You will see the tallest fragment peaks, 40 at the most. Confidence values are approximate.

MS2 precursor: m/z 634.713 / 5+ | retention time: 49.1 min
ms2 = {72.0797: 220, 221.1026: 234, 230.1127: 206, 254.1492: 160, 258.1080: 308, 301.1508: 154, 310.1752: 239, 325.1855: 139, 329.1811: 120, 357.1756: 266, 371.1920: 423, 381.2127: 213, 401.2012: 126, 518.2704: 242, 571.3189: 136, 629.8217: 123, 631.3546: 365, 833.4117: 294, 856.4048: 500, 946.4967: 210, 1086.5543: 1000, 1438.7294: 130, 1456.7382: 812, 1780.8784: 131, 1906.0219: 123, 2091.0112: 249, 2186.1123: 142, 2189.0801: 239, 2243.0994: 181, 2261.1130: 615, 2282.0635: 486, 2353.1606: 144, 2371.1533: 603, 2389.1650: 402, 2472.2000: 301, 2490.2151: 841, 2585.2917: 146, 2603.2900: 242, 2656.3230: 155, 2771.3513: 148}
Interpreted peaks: 856.40 -> y18²⁺ | 833.41 -> b9 | 72.08 -> immonium V
Best hit: [+57.0215]-EGPLGPPGAPGFGGLPGDRGDPGDTGVPGPVGMK (less likely)
Precursor neutral mass: 3168.529 Da

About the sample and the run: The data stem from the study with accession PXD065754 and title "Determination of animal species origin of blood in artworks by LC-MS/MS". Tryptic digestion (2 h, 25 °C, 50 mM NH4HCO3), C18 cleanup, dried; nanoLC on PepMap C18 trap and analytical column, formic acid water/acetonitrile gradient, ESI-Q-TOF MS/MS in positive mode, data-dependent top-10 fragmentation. Experimental condition: extract: tryptic peptide digest. The peptides come from proteins digested with trypsin. Acquired on timsTOF HT.